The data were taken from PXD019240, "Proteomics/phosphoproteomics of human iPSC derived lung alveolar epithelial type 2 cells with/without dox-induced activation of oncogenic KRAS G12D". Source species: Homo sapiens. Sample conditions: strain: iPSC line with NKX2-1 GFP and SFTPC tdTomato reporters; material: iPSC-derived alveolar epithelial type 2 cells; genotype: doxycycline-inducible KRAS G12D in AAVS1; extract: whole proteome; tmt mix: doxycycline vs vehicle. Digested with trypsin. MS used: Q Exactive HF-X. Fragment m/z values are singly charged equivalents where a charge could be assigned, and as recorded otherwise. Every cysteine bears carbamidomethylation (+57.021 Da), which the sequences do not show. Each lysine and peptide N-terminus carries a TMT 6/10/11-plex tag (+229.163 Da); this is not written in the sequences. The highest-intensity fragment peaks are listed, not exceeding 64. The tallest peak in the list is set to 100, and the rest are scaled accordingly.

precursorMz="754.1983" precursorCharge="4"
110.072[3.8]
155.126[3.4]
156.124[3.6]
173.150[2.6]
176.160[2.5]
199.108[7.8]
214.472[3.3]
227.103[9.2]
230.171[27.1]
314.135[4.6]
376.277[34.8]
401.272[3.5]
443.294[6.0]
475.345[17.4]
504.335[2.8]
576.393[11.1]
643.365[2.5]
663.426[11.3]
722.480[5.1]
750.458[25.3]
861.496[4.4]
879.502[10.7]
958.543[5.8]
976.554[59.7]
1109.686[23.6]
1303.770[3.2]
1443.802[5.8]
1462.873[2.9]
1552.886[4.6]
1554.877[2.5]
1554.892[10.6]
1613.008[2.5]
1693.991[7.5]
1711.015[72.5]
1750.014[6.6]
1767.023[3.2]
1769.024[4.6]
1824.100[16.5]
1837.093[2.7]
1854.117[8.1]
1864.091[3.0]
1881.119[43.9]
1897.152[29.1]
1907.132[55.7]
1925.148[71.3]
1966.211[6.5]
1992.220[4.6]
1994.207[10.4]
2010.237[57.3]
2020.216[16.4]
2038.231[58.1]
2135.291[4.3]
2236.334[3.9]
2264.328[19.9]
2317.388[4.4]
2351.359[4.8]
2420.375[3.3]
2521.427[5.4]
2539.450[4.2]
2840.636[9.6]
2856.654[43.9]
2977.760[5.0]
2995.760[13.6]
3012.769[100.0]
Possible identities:
1. GRPPKDEKDLTIPESSTVK: 0.99
Modifications: only the fixed ones
Calculated mass: 3012.7631 Da
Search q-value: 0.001
Species: Homo sapiens
Observed mass: 3012.764 Da
Peak assignments:
376.277	y1
475.345	y2
576.393	y3
663.426	y4
750.458	y5
879.502	y6
976.554	y7
1303.770	y10
443.294	b2
1109.686	b6
1711.015	b9
1824.100	b10
1925.148	b11
2038.231	b12
2135.291	b13
2264.328	b14
2351.359	b15
2539.450	b17
861.496	y6-H2O
958.543	y7-H2O
1693.991	b9-NH3
1907.132	b11-H2O
2020.216	b12-H2O
2420.375	b16-H2O
2521.427	b17-H2O
1897.152	a11
2010.237	a12
2236.334	a14
199.108	int(PE-CO)
227.103	int(PE)
314.135	int(PES)
230.171	intact tag